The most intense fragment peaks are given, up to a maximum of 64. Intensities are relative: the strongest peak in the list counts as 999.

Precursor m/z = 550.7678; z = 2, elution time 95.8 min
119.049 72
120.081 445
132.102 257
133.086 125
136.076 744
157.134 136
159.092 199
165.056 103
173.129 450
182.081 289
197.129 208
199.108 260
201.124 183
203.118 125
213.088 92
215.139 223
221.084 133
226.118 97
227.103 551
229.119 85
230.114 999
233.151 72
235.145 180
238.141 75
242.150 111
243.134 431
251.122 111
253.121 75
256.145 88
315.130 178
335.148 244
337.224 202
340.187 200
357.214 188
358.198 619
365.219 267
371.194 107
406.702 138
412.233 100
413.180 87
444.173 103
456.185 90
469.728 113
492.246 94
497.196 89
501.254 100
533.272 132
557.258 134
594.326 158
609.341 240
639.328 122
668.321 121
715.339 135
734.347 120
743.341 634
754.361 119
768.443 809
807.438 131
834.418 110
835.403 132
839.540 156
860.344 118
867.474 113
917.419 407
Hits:
1) IEQADWPEI (prob. 0.98)
Mods: none
Chemical formula: C50H73N11O17
Intensity explained: 24%
From protein: Hematopoietic prostaglandin D synthase (HPGDS, O60760)
Position in protein: 34-42
Species: Homo sapiens
Precursor neutral mass: 1099.521 Da
Order not fixed by the main ion series: I1-E2, A4-D5, P7-E8
Assignments:
b(6): 743.341
y(3): 358.198
b(2): 243.134
y(1): 132.102
a(2): 215.139
y(3)-H2O: 340.187
W immonium: 159.092
internal QAD: 315.130
a(6): 715.339
b(5): 557.258
b(3): 371.194
internal EQAD: 444.173
internal WPE: 413.180

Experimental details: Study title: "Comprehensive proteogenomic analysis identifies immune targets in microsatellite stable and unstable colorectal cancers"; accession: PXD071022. Sample from Homo sapiens. Experimental condition: material: primary tumor tissue (large intestine); clinical group: mucinous adenocarcinoma; extract: HLA class I peptides (W6/32 immunoprecipitation). No digest: the peptides were measured without adding a protease. Spectra were acquired on Orbitrap Ascend.